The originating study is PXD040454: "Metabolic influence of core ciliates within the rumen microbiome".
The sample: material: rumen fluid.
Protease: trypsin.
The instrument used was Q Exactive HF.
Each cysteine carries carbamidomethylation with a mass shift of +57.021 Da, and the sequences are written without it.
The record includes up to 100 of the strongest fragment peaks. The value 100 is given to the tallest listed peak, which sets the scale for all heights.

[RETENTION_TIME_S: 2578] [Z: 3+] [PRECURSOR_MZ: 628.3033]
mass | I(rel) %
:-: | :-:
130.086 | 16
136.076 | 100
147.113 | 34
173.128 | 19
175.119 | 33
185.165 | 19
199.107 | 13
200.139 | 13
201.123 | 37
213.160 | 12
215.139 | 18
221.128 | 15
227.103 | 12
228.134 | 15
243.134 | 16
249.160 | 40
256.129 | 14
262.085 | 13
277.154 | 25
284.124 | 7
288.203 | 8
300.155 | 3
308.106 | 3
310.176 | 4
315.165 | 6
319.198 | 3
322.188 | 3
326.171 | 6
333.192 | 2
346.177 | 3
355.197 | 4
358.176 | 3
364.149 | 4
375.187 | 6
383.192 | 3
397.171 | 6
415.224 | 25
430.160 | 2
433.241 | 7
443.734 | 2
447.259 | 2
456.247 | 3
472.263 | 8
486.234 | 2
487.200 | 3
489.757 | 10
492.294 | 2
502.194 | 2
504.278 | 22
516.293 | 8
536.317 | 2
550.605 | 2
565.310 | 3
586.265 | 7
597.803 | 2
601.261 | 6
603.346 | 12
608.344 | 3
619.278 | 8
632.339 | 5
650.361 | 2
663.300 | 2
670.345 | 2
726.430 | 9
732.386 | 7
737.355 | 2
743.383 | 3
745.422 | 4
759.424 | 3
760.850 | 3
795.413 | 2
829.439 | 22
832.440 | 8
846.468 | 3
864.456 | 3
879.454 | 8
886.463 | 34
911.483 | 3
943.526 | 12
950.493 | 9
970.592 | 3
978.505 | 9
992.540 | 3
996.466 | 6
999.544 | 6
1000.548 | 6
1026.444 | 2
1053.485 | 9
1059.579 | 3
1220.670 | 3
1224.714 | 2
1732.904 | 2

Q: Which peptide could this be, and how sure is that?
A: SSVTFDCSLGPEVANTAK
Match confidence: 99%
Other candidates: none

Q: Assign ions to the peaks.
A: 201.123 y2-NH3, 886.463 y9, 147.113 y1, 415.224 y8²⁺, 829.439 y8, 504.278 y5, 130.086 y1-NH3, 256.129 b3-H2O, 200.139 y2-H2O, 603.346 y6, 619.278 b6-H2O, 732.386 y7, 284.124 int GPE, 433.241 y4, 326.171 int PEV, 1000.548 y10 isotope, 999.544 y10, 375.187 b4, 364.149 int TFD, 355.197 int SLGP, 319.198 y3, 300.155 int EVA, 383.192 int GPEV, 443.734 y9²⁺

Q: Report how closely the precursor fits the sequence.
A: Calc. m/z 628.2999, error +5.4 ppm.

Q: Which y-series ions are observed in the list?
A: y1, y3, y4, y5, y6, y7, y8, y9 and y10.